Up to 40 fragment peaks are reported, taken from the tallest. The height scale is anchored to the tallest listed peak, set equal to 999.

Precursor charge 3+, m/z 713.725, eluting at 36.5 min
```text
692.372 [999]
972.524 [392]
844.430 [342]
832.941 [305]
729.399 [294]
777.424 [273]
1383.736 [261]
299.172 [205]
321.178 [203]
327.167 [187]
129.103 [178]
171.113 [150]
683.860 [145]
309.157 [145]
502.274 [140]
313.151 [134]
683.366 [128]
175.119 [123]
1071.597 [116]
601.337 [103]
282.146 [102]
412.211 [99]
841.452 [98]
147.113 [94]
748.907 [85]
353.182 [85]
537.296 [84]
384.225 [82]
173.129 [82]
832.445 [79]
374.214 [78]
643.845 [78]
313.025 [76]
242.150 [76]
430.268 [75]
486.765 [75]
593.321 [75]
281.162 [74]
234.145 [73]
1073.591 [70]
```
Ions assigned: 175.119: y1+ | 374.214: y3+ | 502.274: y4+ | 601.337: y5+ | 729.399: y6+ | 844.430: y7+ | 972.524: y8+ | 486.765: y8++ | 1071.597: y9+ | 593.321: y10++ | 643.845: y11++ | 1383.736: y12+ | 692.372: y12++ | 748.907: y13++ | 777.424: y14++ | 841.452: y15++ | 171.113: b2+ | 683.366: y12-H2O++ | 683.860: y12-NH3++ | 832.445: y15-H2O++ | 832.941: y15-NH3++ | 327.167: b4-H2O+ | 242.150: int(IQ) | 299.172: int(IQG) | 313.151: int(PTN)
Possible peptides:
1) LGSSIQGLPTNVKDQVQQAR (confident, 99%)
PTMs: none | Monoisotopic mass: 2138.1444 Da | Matched intensity: 76% | Bond coverage: 15 of 19 | Species: Homo sapiens | Measured neutral mass: 2138.153 Da | Order taken from the database: L1-G2, S3-I5, Q18-A19

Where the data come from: Organism: Homo sapiens. Fragmentation | HCD.